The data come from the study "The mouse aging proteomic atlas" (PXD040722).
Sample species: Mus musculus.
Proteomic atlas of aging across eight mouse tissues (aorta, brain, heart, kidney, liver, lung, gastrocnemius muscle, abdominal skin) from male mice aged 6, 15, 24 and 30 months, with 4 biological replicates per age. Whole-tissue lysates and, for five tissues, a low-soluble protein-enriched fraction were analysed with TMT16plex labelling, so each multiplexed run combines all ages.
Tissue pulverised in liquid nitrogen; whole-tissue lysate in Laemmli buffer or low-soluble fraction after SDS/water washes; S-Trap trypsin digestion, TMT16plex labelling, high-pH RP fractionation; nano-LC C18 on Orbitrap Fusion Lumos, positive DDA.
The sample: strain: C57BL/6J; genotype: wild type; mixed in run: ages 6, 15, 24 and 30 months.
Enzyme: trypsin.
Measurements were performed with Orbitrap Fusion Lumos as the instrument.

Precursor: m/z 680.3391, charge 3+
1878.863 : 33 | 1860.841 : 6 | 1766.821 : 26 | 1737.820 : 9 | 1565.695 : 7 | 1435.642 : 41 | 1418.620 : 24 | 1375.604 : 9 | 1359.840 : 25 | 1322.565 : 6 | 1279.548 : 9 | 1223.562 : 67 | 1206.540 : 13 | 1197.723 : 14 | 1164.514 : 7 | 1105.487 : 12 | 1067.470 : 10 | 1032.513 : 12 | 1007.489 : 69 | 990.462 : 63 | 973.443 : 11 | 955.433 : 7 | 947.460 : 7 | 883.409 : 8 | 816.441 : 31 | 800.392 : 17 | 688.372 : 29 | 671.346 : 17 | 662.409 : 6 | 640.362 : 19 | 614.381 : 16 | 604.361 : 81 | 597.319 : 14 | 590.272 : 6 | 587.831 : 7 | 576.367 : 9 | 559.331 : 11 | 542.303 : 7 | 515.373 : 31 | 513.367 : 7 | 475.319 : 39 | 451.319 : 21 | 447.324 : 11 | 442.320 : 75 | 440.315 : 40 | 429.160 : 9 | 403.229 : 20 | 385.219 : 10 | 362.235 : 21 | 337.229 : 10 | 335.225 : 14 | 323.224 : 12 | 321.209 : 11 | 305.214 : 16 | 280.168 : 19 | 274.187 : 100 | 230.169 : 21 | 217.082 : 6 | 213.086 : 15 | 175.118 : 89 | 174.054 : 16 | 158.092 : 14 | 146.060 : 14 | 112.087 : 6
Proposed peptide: [+304.2071]-GLEPDTDW[+3.9949]EEREVR (confidence 90%)
Elemental formula: C80[13C]7H136N22[15N]2O32
Matched intensity: 63%
Bond coverage: 10 of 13
Measured neutral mass: 2037.995 Da
Order not fixed by the main ion series: P4-D5, T6-D7, W8-E9
Fragment assignments:
1878.863 : 33 unknown | 1860.841 : 6 unknown | 1766.821 : 26 unknown | 1737.820 : 9 unknown | 1565.695 : 7 unknown | 1435.642 : 41 y11+ | 1418.620 : 24 y11-NH3+ | 1375.604 : 9 unknown | 1359.840 : 25 unknown | 1322.565 : 6 unknown | 1279.548 : 9 unknown | 1223.562 : 67 y9+ | 1206.540 : 13 y9-NH3+ | 1197.723 : 14 unknown | 1164.514 : 7 unknown | 1105.487 : 12 y8-NH3+ | 1067.470 : 10 unknown | 1032.513 : 12 b7+ | 1007.489 : 69 y7+ | 990.462 : 63 y7-NH3+ | 973.443 : 11 unknown | 955.433 : 7 unknown | 947.460 : 7 unknown | 883.409 : 8 b12++ | 816.441 : 31 b5+ | 800.392 : 17 y6-NH3+ | 688.372 : 29 y5+ | 671.346 : 17 y5-NH3+ | 662.409 : 6 unknown | 640.362 : 19 unknown | 614.381 : 16 unknown | 604.361 : 81 b3+ | 597.319 : 14 unknown | 590.272 : 6 unknown | 587.831 : 7 unknown | 576.367 : 9 a3+ | 559.331 : 11 y4+ | 542.303 : 7 y4-NH3+ | 515.373 : 31 unknown | 513.367 : 7 unknown | 475.319 : 39 b2+ | 451.319 : 21 unknown | 447.324 : 11 a2+ | 442.320 : 75 unknown | 440.315 : 40 unknown | 429.160 : 9 internal PDTD | 403.229 : 20 y3+ | 385.219 : 10 y3-H2O+ | 362.235 : 21 b1+ | 337.229 : 10 unknown | 335.225 : 14 unknown | 323.224 : 12 unknown | 321.209 : 11 unknown | 305.214 : 16 tag ion | 280.168 : 19 y4++ | 274.187 : 100 y2+ | 230.169 : 21 unknown | 217.082 : 6 internal DT | 213.086 : 15 internal PD | 175.118 : 89 y1+ | 174.054 : 16 unknown | 158.092 : 14 y1-NH3+ | 146.060 : 14 unknown | 112.087 : 6 immonium R-NH3